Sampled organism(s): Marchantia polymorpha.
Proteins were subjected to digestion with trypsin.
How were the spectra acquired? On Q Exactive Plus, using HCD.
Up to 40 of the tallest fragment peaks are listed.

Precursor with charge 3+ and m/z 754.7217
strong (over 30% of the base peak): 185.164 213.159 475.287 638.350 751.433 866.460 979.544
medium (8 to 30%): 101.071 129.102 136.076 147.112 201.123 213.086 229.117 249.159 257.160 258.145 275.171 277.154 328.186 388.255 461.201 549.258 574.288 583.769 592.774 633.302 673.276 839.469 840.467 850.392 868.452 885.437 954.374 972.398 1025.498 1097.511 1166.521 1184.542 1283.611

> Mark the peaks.
147.112: y1 +K
275.171: y2 +Q
388.255: y3 +L
475.287: y4 +S
638.350: y5 +Y
751.433: y6 +I
866.460: y7 +D
979.544: y8 +I
1025.498: y18 2+
213.159: b2 +VL
328.186: b3 +D
885.437: b8
1097.511: b10 +PD
549.258: b10 2+
1184.542: b11 +S
592.774: b11 2+
1283.611: b12 +V
129.102: y1-H2O
257.160: y2-H2O
258.145: y2-NH3
1166.521: b11-H2O
583.769: b11-H2O 2+
633.302: b12-H2O 2+
185.164: a2
201.123: internal-SL
213.086: internal-DP
229.117: internal-LD
249.159: internal-IY-CO
277.154: internal-IY
101.071: immonium Q
136.076: immonium Y

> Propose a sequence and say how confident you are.
VLDQAKDDPDSVIDIYSLQK
Confidence: 99%
Lower-ranked matches: nothing close

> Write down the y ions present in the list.
y1, y2, y3, y4, y5, y6, y7, y8 and y18.

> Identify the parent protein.
Endonuclease I (AXG93_3582s1100, A0A176W0V0), residues 249 to 268.

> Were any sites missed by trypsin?
The number of missed sites is 1: after K6.